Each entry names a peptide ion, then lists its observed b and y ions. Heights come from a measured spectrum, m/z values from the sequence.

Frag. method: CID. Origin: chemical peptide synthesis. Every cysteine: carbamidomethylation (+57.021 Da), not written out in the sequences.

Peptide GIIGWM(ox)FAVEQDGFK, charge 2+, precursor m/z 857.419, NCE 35
[284.197 3.9] b3
[294.181 1.8] y2
[341.218 2.7] b4
[351.203 11.0] y3
[447.222 0.4] y8²⁺
[466.230 17.7] y4
[527.298 11.6] b5
[594.274 27.4] y10²⁺
[594.288 27.4] y5
[674.333 20.4] b6
[687.313 14.3] y11²⁺
[715.824 12.8] y12²⁺
[723.331 100.0] y6
[772.366 85.4] y13²⁺
[821.401 28.9] b7
[822.399 61.5] y7
[828.908 15.6] y14²⁺
[892.439 17.1] b8
[893.436 59.6] y8
[991.507 43.9] b9
[1040.505 81.7] y9
[1120.550 19.2] b10
[1187.540 60.2] y10
[1248.608 13.5] b11
[1363.635 8.6] b12
[1373.620 14.4] y11
[1420.657 2.9] b13
[1430.641 38.4] y12
[1543.725 2.6] y13
[1567.725 9.8] b14

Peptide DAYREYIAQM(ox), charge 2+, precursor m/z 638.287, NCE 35
[187.071 0.2] b2
[294.112 15.0] y2
[350.135 0.5] b3
[365.149 46.2] y3
[456.217 0.3] b7²⁺
[463.724 0.2] y7²⁺
[478.233 18.6] y4
[491.735 2.0] b8²⁺
[506.236 6.6] b4
[545.255 4.0] y8²⁺
[555.764 5.7] b9²⁺
[580.774 1.0] y9²⁺
[770.339 4.0] y6
[798.342 23.3] b6
[911.426 100.0] b7
[926.440 2.9] y7
[982.463 40.2] b8
[1089.503 0.7] y8
[1110.521 33.6] b9

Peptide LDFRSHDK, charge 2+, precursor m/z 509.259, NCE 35
[147.113 1.7] y1
[229.118 1.2] b2
[262.140 4.5] y2
[310.164 0.6] b5²⁺
[321.670 0.4] y5²⁺
[376.187 0.7] b3
[378.693 3.5] b6²⁺
[395.204 100.0] y6²⁺
[399.199 1.9] y3
[436.206 12.9] b7²⁺
[452.717 3.8] y7²⁺
[532.288 2.4] b4
[619.320 3.3] b5
[642.332 1.0] y5
[756.379 6.2] b6
[789.400 2.3] y6
[871.406 18.7] b7
[904.427 1.0] y7